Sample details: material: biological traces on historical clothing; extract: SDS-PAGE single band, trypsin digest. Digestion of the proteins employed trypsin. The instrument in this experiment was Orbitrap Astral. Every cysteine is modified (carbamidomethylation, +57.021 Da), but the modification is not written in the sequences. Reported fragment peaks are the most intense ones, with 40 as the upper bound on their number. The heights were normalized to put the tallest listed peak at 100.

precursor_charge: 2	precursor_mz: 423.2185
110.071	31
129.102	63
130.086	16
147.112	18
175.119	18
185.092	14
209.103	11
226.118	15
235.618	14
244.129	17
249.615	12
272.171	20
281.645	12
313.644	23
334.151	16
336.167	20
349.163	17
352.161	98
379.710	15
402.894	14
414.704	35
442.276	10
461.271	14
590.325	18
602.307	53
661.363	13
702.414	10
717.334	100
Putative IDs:
1) KN[Deamidated]CGIPR 99%
Monoisotopic mass: 844.4225 Da | Share of listed intensity explained: 37% | Cleavages seen: 5 of 6 | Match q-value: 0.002 | Precursor neutral mass: 844.422 Da | Stretches of unproven order: G4-I5
Ion assignments:
175.119: y_1
226.118: b_2-18
244.129: b_2
272.171: y_2
414.704: precursor-17^2
442.276: y_4
602.307: y_5
717.334: y_6